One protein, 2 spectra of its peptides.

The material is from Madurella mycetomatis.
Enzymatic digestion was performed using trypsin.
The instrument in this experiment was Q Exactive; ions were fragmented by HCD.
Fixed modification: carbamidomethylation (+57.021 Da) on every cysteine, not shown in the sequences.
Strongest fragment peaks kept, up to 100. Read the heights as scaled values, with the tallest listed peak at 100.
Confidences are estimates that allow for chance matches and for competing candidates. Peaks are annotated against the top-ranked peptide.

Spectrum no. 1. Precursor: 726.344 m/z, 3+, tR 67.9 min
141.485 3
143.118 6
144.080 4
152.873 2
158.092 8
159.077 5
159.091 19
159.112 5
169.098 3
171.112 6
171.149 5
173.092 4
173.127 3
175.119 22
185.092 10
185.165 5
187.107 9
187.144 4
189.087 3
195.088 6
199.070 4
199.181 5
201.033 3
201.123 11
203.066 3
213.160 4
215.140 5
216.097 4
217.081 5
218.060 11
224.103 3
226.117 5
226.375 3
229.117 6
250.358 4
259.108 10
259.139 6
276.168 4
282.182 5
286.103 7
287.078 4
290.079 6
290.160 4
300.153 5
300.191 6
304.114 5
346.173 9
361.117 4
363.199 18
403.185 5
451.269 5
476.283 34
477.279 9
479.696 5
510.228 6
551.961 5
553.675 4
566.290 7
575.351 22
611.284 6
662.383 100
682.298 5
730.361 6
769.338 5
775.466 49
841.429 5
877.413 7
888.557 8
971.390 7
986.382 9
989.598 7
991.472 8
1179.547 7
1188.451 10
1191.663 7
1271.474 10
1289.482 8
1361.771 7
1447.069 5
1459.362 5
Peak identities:
175.119  y1 +R
276.168  y2 +T
363.199  y3 +S
476.283  y4 +L
575.351  y5 +V
662.383  y6 +S
775.466  y7 +L
888.557  y8 +L
989.598  y9 +T
1191.663  y11 +SD
1361.771  y13 +GL
218.060  b2 +GC
986.382  b9
1188.451  b11 +SD
1289.482  b12 +T
158.092  y1-NH3
259.139  y2-NH3
346.173  y3-NH3
1271.474  b12-H2O
143.118  int(GL-CO)
159.112  int(SV-CO)
169.098  int(SV-H2O)
171.112  int(GL)
173.092  int(AT)
173.127  int(LS-CO)
185.165  int(VL-CO)
187.107  int(SV)
187.144  int(TL-CO)
189.087  int(ST)
195.088  int(HG)
199.070  int(DT-H2O)
201.123  int(LS)
203.066  int(SD)
213.160  int(VL)
215.140  int(TL)
217.081  int(DT)
282.182  int(LSV-H2O)
286.103  int(SDT-H2O)
290.079  int(CE)
300.191  int(LSV)
304.114  int(SDT)
361.117  int(CEA)
Interpretation: GCCEATHGLSDTLLSVLSTR
Match probability: 0.90

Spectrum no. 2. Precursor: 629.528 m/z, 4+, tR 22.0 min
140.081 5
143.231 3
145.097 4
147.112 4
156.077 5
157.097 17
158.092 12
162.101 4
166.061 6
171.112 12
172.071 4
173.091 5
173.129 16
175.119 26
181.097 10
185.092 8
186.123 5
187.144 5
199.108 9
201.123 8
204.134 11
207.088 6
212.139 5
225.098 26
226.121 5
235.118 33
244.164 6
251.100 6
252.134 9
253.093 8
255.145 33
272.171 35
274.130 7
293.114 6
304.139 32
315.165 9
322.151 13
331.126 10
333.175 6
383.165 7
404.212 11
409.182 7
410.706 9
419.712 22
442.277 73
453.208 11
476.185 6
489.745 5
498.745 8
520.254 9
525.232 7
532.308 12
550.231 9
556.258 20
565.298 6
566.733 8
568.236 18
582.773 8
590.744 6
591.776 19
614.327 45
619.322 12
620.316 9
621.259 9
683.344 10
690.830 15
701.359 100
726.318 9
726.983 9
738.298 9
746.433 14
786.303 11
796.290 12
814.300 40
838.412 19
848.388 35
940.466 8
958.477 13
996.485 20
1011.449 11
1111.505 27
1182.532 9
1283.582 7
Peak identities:
175.119  y1 +R
272.171  y2 +P
186.123  y3^2+ +V
442.277  y4 +A
614.327  y6 +GD
701.359  y7 +S
838.412  y8 +H
419.712  y8^2+
996.485  y10 +GT
498.745  y10^2+
1111.505  y11 +N[Deamidated]
556.258  y11^2+
1182.532  y12 +A
591.776  y12^2+
1283.582  y13 +T
690.830  y14^2+ +P
185.092  b2 +SP
322.151  b3 +H
409.182  b4 +S
158.092  y1-NH3
255.145  y2-NH3
683.344  y7-H2O
410.706  y8-H2O^2+
489.745  y10-H2O^2+
582.773  y12-H2O^2+
304.139  b3-H2O
157.097  a2
145.097  int(TA-CO)
171.112  int(AV)
173.091  int(TA)
173.129  int(SL-CO)
181.097  int(PT-H2O)
199.108  int(PT)
201.123  int(SL)
207.088  int(HS-H2O)
225.098  int(HS)
235.118  int(PH)
253.093  int(DH)
331.126  int(SGDA)
383.165  int(GTHS)
453.208  int(HSLD)
Interpretation: SPHSLDDMDHPTAN[Deamidated]GTHSGDAVPR
Match probability: 0.99

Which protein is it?
L-ornithine N(5)-monooxygenase [NAD(P)H] (MMYC01_200892, A0A175WGD7).

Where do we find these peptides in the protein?
SPHSLDDMDHPTANGTHSGDAVPR (2-25), GCCEATHGLSDTLLSVLSTR (488-507).

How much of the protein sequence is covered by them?
The coverage comes to 44 of 520 residues, or 8%.